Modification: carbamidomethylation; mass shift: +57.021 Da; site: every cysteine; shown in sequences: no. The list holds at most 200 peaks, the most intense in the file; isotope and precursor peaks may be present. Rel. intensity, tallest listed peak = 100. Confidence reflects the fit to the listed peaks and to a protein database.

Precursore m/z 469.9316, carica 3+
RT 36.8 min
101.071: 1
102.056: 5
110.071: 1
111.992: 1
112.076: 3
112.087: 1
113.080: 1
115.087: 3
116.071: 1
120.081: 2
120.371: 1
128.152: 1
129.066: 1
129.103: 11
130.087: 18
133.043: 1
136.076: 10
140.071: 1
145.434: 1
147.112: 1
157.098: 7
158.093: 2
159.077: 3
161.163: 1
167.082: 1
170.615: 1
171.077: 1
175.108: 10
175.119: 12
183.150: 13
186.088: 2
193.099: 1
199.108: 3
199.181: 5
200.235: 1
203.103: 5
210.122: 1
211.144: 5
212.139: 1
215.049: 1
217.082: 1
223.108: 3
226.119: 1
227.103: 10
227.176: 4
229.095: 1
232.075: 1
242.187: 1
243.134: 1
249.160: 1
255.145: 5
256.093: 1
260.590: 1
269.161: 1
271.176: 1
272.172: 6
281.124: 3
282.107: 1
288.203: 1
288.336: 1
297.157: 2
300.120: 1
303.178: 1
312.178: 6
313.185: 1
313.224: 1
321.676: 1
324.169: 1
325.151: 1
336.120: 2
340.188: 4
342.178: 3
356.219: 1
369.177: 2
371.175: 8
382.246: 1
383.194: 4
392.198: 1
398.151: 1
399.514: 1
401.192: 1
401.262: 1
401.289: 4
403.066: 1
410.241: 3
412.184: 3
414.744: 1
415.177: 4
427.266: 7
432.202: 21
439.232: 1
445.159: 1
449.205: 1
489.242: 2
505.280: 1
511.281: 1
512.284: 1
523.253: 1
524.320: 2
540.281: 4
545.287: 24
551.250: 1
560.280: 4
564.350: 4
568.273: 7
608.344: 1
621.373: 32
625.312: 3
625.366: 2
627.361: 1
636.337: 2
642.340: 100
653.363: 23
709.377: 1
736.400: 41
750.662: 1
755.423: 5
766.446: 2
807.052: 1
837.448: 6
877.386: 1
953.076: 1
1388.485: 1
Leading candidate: IKANPEIPICPR
Conf.: near certain
Modifications: only the fixed ones; Chemical formula: C62H106N18O17S; Theoretical neutral mass: 1406.7704 Da; Explained intensity: 51%; Bond coverage: 10 of 11; Protein match: Alpha-1,4 glucan phosphorylase (A0A3Q0KNL7); Position in protein: 586-597; Taxon: Schistosoma mansoni; Precursor neutral mass: 1406.773 Da; Order taken from the database: I1-K2
Peak identities:
175.119: y1
272.172: y2
432.202: y3
545.287: y4
642.340: y5
321.676: y5^2
755.423: y6
242.187: b2
313.224: b3
427.266: b4
524.320: b5
653.363: b6
766.446: b7
158.093: y1-NH3
255.145: y2-NH3
415.177: y3-NH3
625.312: y5-NH3
410.241: b4-NH3
636.337: b6-NH3
625.366: a6
183.150: internal IP-CO
186.088: internal AN
199.108: internal PE-CO
211.144: internal IP
227.103: internal PE
243.134: internal EI
340.188: internal PEI
371.175: internal PIC
412.184: internal ANPE
102.056: immonium E
112.087: immonium R-NH3
133.043: immonium C(cam)

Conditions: The sample derives from Schistosoma mansoni. The sample: material: esophageal fragment; time: adult, 45 days after mouse infection. Enzyme: trypsin.